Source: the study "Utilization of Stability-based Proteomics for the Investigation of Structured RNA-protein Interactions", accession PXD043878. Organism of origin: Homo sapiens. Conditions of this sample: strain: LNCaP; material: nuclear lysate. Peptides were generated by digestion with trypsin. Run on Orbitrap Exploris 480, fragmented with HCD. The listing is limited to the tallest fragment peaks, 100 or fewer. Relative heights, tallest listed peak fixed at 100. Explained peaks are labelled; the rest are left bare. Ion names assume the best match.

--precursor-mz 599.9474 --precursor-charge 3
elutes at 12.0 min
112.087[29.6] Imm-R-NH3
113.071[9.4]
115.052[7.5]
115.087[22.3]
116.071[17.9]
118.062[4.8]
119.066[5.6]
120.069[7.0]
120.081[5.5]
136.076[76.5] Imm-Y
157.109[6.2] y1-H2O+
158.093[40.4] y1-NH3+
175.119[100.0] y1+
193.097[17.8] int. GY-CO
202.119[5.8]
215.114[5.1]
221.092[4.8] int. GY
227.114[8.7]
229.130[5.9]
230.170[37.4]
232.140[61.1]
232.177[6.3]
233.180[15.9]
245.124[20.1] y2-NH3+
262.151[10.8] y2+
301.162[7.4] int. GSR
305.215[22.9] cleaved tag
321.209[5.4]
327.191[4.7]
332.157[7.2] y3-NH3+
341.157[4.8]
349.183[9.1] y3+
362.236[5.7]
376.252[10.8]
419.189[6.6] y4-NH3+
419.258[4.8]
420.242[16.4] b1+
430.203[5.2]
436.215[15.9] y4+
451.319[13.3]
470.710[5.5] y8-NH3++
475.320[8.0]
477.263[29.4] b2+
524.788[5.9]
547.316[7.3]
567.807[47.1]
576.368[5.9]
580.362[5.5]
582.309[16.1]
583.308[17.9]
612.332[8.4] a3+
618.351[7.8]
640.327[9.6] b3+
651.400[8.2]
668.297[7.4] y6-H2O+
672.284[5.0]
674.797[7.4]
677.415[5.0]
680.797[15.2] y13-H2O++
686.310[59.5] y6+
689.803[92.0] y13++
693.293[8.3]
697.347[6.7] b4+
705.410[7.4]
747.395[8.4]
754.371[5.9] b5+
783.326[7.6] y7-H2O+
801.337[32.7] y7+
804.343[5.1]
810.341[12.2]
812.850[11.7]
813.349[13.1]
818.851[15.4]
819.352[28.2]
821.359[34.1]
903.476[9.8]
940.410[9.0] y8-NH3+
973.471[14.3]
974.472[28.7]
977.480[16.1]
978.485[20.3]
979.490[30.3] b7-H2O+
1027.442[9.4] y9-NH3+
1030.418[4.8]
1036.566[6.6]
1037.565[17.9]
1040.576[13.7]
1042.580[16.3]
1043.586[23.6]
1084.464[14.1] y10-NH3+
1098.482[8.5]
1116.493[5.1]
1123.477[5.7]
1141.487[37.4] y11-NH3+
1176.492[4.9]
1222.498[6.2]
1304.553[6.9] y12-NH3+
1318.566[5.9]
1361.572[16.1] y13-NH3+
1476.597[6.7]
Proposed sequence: [+304.2071]-DGYGGSRDSYSSSR [99%]
Modifications: a TMTpro tag on the N-terminus
Calculated monoisotopic mass: 1796.8250 Da
Matched intensity: 50%
Backbone bonds with an ion: 11 of 13
Observed mass: 1796.820 Da